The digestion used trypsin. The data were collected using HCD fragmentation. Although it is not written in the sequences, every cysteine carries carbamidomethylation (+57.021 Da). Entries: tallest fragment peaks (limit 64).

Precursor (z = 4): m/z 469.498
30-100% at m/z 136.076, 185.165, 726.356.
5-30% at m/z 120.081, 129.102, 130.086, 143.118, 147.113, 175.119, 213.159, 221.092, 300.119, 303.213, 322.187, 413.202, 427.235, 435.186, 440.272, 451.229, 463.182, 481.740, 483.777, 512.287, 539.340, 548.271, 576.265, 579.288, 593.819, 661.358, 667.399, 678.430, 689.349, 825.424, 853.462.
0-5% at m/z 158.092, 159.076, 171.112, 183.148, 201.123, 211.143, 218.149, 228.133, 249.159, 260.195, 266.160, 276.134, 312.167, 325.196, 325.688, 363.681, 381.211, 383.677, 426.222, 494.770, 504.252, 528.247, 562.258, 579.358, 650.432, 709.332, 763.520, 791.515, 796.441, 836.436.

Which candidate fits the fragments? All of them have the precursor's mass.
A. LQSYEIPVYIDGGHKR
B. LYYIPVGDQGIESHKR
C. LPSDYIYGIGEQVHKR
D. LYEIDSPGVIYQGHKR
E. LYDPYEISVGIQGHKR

Answer: C
Compare the matched b and y ions: 4 for A, 3 for B, 15 for C, 3 for D and 3 for E.

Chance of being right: 0.99
Interpreted peaks: 136.076 Y immonium; 853.462 y7; 427.235 y7(2+); 576.265 b5; 175.119 y1; 512.287 y9(2+); 300.119 internal PSD; 548.271 a5; 463.182 internal PSDY; 440.272 y3; 667.399 y5; 593.819 y10(2+); 413.202 b4; 303.213 y2; 483.777 y8(2+); 689.349 b6; 539.340 y4; 661.358 a6; 796.441 y6; 836.436 y7-NH3; 325.688 y5-NH3(2+); 228.133 internal GIG; 183.148 a2; 158.092 y1-NH3; 211.143 b2